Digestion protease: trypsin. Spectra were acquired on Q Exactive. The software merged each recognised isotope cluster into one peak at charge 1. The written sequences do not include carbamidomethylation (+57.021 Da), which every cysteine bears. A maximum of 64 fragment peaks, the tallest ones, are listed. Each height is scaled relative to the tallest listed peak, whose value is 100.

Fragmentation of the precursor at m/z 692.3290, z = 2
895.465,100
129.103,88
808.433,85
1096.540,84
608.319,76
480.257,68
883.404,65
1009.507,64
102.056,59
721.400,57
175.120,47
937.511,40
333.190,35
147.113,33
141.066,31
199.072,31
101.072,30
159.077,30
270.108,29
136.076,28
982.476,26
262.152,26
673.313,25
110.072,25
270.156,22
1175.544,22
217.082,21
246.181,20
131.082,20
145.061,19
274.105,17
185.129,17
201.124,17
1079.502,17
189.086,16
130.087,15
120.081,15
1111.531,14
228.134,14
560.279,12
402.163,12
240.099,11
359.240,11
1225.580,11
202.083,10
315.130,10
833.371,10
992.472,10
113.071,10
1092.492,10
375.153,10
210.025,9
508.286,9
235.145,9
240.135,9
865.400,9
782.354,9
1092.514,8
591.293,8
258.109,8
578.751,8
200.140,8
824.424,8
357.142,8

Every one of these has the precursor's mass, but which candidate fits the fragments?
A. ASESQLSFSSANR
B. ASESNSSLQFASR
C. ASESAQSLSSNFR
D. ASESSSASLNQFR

Select B (ASESNSSLQFASR). Matching b and y ions: 6 for A, 13 for B, 6 for C and 6 for D.

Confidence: 99%
Labelled peaks:
ion	m/z
y(1) +R	175.120
y(2) +S	262.152
y(3) +A	333.190
y(4) +F	480.257
y(5) +Q	608.319
y(6) +L	721.400
y(7) +S	808.433
y(8) +S	895.465
y(9) +N	1009.507
y(10) +S	1096.540
y(11) +E	1225.580
b(2) +AS	159.077
b(4) +ES	375.153
y(5)-NH3	591.293
b(2)-H2O	141.066
b(3)-H2O	270.108
b(4)-H2O	357.142
a(2)	131.082
int(SE-CO)	189.086
int(SE-H2O)	199.072
int(SL)	201.124
int(SN)	202.083
int(SE)	217.082
Imm-Q	101.072
Imm-E	102.056
Imm-F	120.081